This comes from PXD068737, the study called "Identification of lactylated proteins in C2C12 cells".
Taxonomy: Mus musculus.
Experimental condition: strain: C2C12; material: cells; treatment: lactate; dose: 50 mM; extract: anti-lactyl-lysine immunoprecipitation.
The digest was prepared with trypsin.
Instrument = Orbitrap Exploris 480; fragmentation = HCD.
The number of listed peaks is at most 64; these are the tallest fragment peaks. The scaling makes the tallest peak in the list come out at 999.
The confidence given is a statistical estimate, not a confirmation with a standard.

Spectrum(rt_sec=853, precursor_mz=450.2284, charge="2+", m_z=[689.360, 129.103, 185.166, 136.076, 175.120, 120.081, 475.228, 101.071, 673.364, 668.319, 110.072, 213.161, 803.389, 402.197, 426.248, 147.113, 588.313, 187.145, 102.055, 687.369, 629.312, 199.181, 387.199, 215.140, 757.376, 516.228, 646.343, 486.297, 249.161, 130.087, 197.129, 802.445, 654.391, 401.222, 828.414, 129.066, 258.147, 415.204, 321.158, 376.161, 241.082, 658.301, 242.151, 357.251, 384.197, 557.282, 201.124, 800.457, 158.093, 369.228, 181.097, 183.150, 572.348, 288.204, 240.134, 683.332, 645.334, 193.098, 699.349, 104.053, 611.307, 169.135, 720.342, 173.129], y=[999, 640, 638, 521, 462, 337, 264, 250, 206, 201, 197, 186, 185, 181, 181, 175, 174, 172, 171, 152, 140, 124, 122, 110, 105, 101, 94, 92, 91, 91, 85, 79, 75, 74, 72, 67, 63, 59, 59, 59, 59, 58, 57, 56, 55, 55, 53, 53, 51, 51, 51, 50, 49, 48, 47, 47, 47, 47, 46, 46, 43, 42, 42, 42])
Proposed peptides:
#1 DPSNELPK | strong
Modifications: none; Intensity explained: 15%; Cleavages seen: 4 of 7; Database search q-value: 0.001; Order not shown by the fragments: D1-P2, S3-N4, L6-P7
Fragment ions: imm(E) (102.055), y(1)-H2O+ (129.103), y(1)-NH3+ (130.087), y(1)+ (147.113), y(3)+ (357.251), y(7)-NH3++ (384.197), y(4)+ (486.297), y(6)+ (687.369)